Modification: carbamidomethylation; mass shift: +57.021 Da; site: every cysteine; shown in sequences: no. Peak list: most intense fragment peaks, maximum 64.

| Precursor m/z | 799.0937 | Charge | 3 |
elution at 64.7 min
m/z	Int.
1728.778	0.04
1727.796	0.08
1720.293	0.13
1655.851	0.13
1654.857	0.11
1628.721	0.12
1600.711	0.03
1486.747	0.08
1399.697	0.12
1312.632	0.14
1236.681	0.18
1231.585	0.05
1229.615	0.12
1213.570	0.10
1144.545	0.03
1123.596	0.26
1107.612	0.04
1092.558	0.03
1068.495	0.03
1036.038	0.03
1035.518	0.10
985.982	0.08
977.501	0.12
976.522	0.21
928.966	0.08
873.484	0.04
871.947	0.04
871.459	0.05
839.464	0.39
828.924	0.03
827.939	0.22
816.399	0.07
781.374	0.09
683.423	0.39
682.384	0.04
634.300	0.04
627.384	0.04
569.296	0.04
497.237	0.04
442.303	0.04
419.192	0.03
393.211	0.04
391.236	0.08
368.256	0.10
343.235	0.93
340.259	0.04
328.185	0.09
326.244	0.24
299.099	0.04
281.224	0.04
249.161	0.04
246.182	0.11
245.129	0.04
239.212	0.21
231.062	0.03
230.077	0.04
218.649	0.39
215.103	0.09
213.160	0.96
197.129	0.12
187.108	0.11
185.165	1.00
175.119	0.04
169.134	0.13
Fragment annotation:
246.182  y2+
343.235  y3+
442.303  y4+
627.384  y6+
839.464  y8+
976.522  y9+
1123.596  y10+
1236.681  y11+
1654.857  y15+
827.939  y15++
871.459  y16++
985.982  y18++
1035.518  y19++
213.160  b2+
326.244  b3+
977.501  b18++
185.165  a2+
169.134  internal VP-CO
187.108  internal VD-CO
197.129  internal VP
215.103  internal VD
230.077  internal DN
328.185  internal IVD
419.192  internal PASY
497.237  internal PDNAV
1655.851  y15+ isotope
Matches:
1) IVIVDNSPASYIFHPDNAVPVK (prob. 99%)
Elemental formula: C111H171N27O32; Mass error: +0.4 ppm; Matched intensity: 65%; Bond coverage: 13 of 21; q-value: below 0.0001; Protein match: Phosphatase Herzog (hzg, M9PFN0); Organism: Drosophila melanogaster; Residues the ladder does not order: I1-V2, D5-N6, P8-Y11, P15-D16, N17-A18, V21-K22

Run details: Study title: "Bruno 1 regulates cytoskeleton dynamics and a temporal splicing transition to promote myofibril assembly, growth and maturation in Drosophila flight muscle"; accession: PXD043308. Sample origin: Drosophila melanogaster. Experimental condition: material: flight muscle. The enzyme used for digestion was trypsin. Measured on Q Exactive HF (HCD).